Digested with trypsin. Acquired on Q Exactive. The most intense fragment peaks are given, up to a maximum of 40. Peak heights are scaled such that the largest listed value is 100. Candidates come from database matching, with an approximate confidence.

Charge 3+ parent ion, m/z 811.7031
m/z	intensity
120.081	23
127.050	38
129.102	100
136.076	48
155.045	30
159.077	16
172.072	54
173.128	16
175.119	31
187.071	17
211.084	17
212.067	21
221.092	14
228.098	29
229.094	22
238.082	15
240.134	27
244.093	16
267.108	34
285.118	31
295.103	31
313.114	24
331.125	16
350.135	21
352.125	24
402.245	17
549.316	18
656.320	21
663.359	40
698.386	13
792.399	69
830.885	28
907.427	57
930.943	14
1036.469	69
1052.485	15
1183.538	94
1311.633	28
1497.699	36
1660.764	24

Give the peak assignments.
175.119 → y1
402.245 → y3
549.316 → y4
663.359 → y5
792.399 → y6
907.427 → y7
1036.469 → y8
1183.538 → y9
1311.633 → y10
656.320 → y10++
1497.699 → y12
1660.764 → y13
830.885 → y13++
930.943 → y15++
1052.485 → y18++
172.072 → b2
229.094 → b3
155.045 → b2-NH3
211.084 → b3-H2O
212.067 → b3-NH3
313.114 → b4-NH3
159.077 → internal GT
187.071 → internal GE
221.092 → internal YG
244.093 → internal EN
331.125 → internal GGES
350.135 → internal YGE
120.081 → immonium F
136.076 → immonium Y

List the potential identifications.
GNGTGGESIYGEKFEDENFNLR
Confidence: confident, 99%
Other candidates: none found